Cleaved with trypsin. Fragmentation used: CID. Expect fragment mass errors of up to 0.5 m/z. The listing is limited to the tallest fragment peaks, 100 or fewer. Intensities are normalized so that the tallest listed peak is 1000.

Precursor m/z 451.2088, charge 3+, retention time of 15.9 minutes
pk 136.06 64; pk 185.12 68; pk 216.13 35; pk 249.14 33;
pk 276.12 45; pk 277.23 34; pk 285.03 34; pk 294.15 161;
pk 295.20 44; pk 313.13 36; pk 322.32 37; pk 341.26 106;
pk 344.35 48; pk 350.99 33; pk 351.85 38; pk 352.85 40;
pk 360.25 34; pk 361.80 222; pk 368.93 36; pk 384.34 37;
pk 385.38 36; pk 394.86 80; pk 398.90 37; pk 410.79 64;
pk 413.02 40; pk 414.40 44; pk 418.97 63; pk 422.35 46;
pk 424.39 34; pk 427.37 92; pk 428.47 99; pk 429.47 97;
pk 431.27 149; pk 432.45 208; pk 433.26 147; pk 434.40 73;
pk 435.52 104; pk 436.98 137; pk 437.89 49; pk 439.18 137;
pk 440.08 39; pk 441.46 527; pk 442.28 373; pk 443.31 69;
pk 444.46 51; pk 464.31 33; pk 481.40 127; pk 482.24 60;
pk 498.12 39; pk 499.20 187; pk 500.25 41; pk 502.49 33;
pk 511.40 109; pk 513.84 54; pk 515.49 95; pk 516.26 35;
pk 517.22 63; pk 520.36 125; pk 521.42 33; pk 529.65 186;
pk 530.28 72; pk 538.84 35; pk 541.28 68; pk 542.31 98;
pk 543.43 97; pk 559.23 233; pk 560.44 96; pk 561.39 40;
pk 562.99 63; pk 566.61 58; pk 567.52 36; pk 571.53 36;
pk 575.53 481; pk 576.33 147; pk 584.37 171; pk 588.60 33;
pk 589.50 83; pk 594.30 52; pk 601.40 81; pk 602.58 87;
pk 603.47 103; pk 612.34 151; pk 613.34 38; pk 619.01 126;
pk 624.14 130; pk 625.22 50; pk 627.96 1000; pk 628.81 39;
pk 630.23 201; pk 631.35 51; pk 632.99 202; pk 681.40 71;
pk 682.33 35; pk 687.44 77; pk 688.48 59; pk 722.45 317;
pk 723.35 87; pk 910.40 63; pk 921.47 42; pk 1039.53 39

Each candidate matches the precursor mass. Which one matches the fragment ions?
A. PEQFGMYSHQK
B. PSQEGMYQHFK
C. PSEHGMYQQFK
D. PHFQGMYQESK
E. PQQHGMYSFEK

Choose B, PSQEGMYQHFK.

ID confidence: 99%
Interpreted peaks: y10++ at 627.96 | y9-H2O++ at 575.53 | y5 at 722.45 | y4 at 559.23 | y5++ at 361.80 | b6 at 630.23 | b5 at 499.20 | b9++ at 529.65 | y9++ at 584.37 | y2 at 294.15 | y3 at 431.27 | y8++ at 520.36 | y8-H2O++ at 511.40 | b10++ at 603.47 | y4-NH3 at 542.31 | y6++ at 427.37 | y5 iso1 at 723.35 | b2 at 185.12 | y4-H2O at 541.28 | imm(Y) at 136.06 | y7 at 910.40 | b6 iso1 at 631.35 | y2-H2O at 276.12 | b8 at 921.47 | b5 iso1 at 500.25 | y8 at 1039.53 | b3 at 313.13